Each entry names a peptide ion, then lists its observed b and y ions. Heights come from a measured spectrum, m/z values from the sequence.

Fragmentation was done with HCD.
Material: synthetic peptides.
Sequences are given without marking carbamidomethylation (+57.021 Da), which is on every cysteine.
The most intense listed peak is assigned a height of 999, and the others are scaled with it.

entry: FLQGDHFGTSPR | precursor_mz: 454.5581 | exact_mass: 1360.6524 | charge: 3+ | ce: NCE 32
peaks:
m/z:1101.507 ab:4 ion:y10,
m/z:973.449 ab:100 ion:y9,
m/z:916.427 ab:42 ion:y8,
m/z:801.400 ab:147 ion:y7,
m/z:698.326 ab:25 ion:b6,
m/z:664.341 ab:631 ion:y6,
m/z:607.799 ab:202 ion:y11++,
m/z:561.267 ab:6 ion:b5,
m/z:551.257 ab:165 ion:y10++,
m/z:517.273 ab:999 ion:y5,
m/z:487.228 ab:287 ion:y9++,
m/z:460.251 ab:119 ion:y4,
m/z:458.717 ab:63 ion:y8++,
m/z:401.204 ab:350 ion:y7++,
m/z:389.218 ab:12 ion:b3,
m/z:359.204 ab:135 ion:y3,
m/z:349.666 ab:7 ion:b6++,
m/z:332.674 ab:4 ion:y6++,
m/z:272.172 ab:156 ion:y2,
m/z:261.160 ab:147 ion:b2,
m/z:180.106 ab:4 ion:y3++,
m/z:175.119 ab:134 ion:y1,
m/z:136.589 ab:3 ion:y2++

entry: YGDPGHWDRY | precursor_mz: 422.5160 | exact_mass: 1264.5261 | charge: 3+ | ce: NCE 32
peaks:
m/z:930.422 ab:98 ion:y7,
m/z:833.369 ab:329 ion:y6,
m/z:776.347 ab:176 ion:y5,
m/z:639.289 ab:623 ion:y4,
m/z:551.739 ab:70 ion:y9++,
m/z:542.733 ab:15 ion:b9++,
m/z:523.228 ab:16 ion:y8++,
m/z:490.193 ab:10 ion:b5,
m/z:465.714 ab:999 ion:y7++,
m/z:453.209 ab:164 ion:y3,
m/z:417.188 ab:241 ion:y6++,
m/z:407.169 ab:8 ion:b7++,
m/z:388.677 ab:576 ion:y5++,
m/z:338.182 ab:190 ion:y2,
m/z:336.119 ab:33 ion:b3,
m/z:221.092 ab:65 ion:b2,
m/z:182.081 ab:434 ion:y1

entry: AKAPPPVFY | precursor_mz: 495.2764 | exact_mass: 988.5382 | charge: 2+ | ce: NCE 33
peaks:
m/z:808.472 ab:203 ion:b8,
m/z:719.376 ab:170 ion:y6,
m/z:661.403 ab:981 ion:b7,
m/z:622.324 ab:452 ion:y5,
m/z:562.335 ab:43 ion:b6,
m/z:525.271 ab:90 ion:y4,
m/z:465.282 ab:344 ion:b5,
m/z:404.739 ab:29 ion:b8++,
m/z:368.229 ab:137 ion:b4,
m/z:331.205 ab:26 ion:b7++,
m/z:329.150 ab:999 ion:y2,
m/z:281.671 ab:432 ion:b6++,
m/z:271.176 ab:85 ion:b3,
m/z:233.145 ab:246 ion:b5++,
m/z:200.139 ab:152 ion:b2,
m/z:182.081 ab:945 ion:y1

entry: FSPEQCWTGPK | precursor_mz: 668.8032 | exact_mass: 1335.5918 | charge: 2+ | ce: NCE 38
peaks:
m/z:1102.499 ab:272 ion:y9,
m/z:1005.446 ab:473 ion:y8,
m/z:876.403 ab:543 ion:y7,
m/z:748.345 ab:521 ion:y6,
m/z:588.314 ab:291 ion:y5,
m/z:551.753 ab:465 ion:y9++,
m/z:402.235 ab:591 ion:y4,
m/z:301.187 ab:621 ion:y3,
m/z:244.166 ab:635 ion:y2,
m/z:235.108 ab:299 ion:b2,
m/z:147.113 ab:999 ion:y1

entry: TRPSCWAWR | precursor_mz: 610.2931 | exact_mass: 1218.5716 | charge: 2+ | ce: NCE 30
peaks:
m/z:1045.467 ab:119 ion:b8,
m/z:962.430 ab:999 ion:y7,
m/z:865.377 ab:88 ion:y6,
m/z:859.388 ab:224 ion:b7,
m/z:788.351 ab:80 ion:b6,
m/z:778.345 ab:35 ion:y5,
m/z:618.315 ab:25 ion:y4,
m/z:602.271 ab:118 ion:b5,
m/z:559.769 ab:34 ion:y8++,
m/z:523.237 ab:25 ion:b8++,
m/z:481.719 ab:319 ion:y7++,
m/z:430.198 ab:20 ion:b7++,
m/z:361.198 ab:23 ion:y2,
m/z:258.156 ab:299 ion:b2,
m/z:175.119 ab:298 ion:y1

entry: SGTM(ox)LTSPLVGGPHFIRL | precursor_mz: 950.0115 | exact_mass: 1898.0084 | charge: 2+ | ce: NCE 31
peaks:
m/z:1506.879 ab:125 ion:y14,
m/z:1393.795 ab:362 ion:y13,
m/z:1292.747 ab:545 ion:y12,
m/z:1205.715 ab:999 ion:y11,
m/z:1003.513 ab:43 ion:b10,
m/z:995.578 ab:204 ion:y9,
m/z:904.444 ab:101 ion:b9,
m/z:896.510 ab:694 ion:y8,
m/z:839.489 ab:118 ion:y7,
m/z:827.461 ab:59 ion:y15++,
m/z:782.467 ab:122 ion:y6,
m/z:694.308 ab:45 ion:b7,
m/z:607.276 ab:102 ion:b6,
m/z:603.361 ab:33 ion:y11++,
m/z:548.355 ab:114 ion:y4,
m/z:506.228 ab:103 ion:b5,
m/z:401.287 ab:56 ion:y3,
m/z:393.144 ab:185 ion:b4,
m/z:288.203 ab:110 ion:y2

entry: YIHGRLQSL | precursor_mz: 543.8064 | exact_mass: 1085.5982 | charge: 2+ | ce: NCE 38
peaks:
m/z:923.542 ab:41 ion:y8,
m/z:868.479 ab:15 ion:b7,
m/z:810.458 ab:725 ion:y7,
m/z:740.420 ab:19 ion:b6,
m/z:673.399 ab:785 ion:y6,
m/z:616.378 ab:42 ion:y5,
m/z:478.259 ab:6 ion:b8++,
m/z:462.275 ab:40 ion:y8++,
m/z:460.277 ab:8 ion:y4,
m/z:434.743 ab:21 ion:b7++,
m/z:414.214 ab:103 ion:b3,
m/z:405.733 ab:999 ion:y7++,
m/z:370.714 ab:8 ion:b6++,
m/z:347.193 ab:22 ion:y3,
m/z:314.172 ab:16 ion:b5++,
m/z:277.155 ab:25 ion:b2,
m/z:219.134 ab:217 ion:y2,
m/z:132.102 ab:180 ion:y1,
m/z:110.071 ab:603 ion:immonium H

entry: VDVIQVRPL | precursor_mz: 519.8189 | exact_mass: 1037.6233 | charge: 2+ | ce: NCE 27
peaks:
m/z:939.562 ab:202 ion:y8,
m/z:824.535 ab:290 ion:y7,
m/z:810.483 ab:168 ion:b7,
m/z:725.467 ab:669 ion:y6,
m/z:654.382 ab:14 ion:b6,
m/z:612.383 ab:999 ion:y5,
m/z:555.314 ab:46 ion:b5,
m/z:484.324 ab:367 ion:y4,
m/z:470.285 ab:4 ion:y8++,
m/z:454.272 ab:4 ion:b8++,
m/z:427.255 ab:75 ion:b4,
m/z:412.771 ab:42 ion:y7++,
m/z:405.745 ab:18 ion:b7++,
m/z:385.256 ab:188 ion:y3,
m/z:363.237 ab:82 ion:y6++,
m/z:314.171 ab:494 ion:b3,
m/z:306.695 ab:32 ion:y5++,
m/z:229.155 ab:189 ion:y2,
m/z:215.103 ab:290 ion:b2

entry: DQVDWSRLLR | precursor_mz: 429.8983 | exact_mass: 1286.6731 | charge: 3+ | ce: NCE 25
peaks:
m/z:586.830 ab:15 ion:y9++,
m/z:522.801 ab:999 ion:y8++,
m/z:473.267 ab:446 ion:y7++,
m/z:458.188 ab:3 ion:b4,
m/z:415.753 ab:206 ion:y6++,
m/z:401.287 ab:14 ion:y3,
m/z:343.161 ab:8 ion:b3,
m/z:322.714 ab:95 ion:y5++,
m/z:288.203 ab:7 ion:y2,
m/z:279.198 ab:13 ion:y4++,
m/z:244.093 ab:172 ion:b2,
m/z:201.147 ab:1 ion:y3++,
m/z:175.119 ab:18 ion:y1

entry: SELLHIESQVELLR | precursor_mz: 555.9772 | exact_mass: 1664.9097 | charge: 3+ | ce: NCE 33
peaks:
m/z:1223.674 ab:26 ion:y10,
m/z:1086.615 ab:243 ion:y9,
m/z:1037.526 ab:127 ion:b9,
m/z:973.531 ab:304 ion:y8,
m/z:909.468 ab:111 ion:b8,
m/z:844.489 ab:180 ion:y7,
m/z:822.436 ab:216 ion:b7,
m/z:789.946 ab:35 ion:y13++,
m/z:757.457 ab:77 ion:y6,
m/z:725.425 ab:102 ion:y12++,
m/z:693.393 ab:224 ion:b6,
m/z:668.883 ab:40 ion:y11++,
m/z:629.398 ab:659 ion:y5,
m/z:612.341 ab:319 ion:y10++,
m/z:580.309 ab:220 ion:b5,
m/z:530.330 ab:999 ion:y4,
m/z:443.250 ab:28 ion:b4,
m/z:411.721 ab:34 ion:b7++,
m/z:401.287 ab:365 ion:y3,
m/z:330.166 ab:159 ion:b3,
m/z:315.203 ab:22 ion:y5++,
m/z:288.203 ab:132 ion:y2,
m/z:217.082 ab:483 ion:b2,
m/z:175.119 ab:278 ion:y1